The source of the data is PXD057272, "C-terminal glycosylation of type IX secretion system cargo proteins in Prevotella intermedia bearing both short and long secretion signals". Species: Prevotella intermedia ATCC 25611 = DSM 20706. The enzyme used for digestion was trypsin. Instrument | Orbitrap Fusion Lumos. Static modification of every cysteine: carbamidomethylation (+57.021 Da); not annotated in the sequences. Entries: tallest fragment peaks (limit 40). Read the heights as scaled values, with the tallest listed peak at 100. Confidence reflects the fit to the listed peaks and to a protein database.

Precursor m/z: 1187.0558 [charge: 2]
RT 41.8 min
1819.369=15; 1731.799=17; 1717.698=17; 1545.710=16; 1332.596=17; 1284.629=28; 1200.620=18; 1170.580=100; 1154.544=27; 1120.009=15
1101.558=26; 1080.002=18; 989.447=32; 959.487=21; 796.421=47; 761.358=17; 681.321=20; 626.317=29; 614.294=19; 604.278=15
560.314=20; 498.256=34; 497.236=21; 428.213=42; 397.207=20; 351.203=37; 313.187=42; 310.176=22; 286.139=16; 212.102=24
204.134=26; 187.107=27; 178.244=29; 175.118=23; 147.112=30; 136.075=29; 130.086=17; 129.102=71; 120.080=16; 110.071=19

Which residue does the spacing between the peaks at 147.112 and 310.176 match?
Gap of 163.064 observed, consistent with residue mass 163.063 for tyrosine (Y).

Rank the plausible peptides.
DVPSKDWFNNPNYGLQTSYK, 0.99

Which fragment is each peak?
y(10) 1170.580
y(1)-H2O 129.102
y(7) 796.421
int(PSKD) 428.213
int(PSK) 313.187
y(4) 498.256
y(1) 147.112
immonium Y 136.075
y(5) 626.317
y(11) 1284.629
a(2) 187.107
int(NP) 212.102
y(2) 310.176
y(8) 959.487
y(3) 397.207
int(PSKDW) 614.294
y(18)^2+ 1080.002
int(PSKDWF) 761.358
y(1)-NH3 130.086
y(14) 1731.799
y(13) 1545.710
immonium F 120.080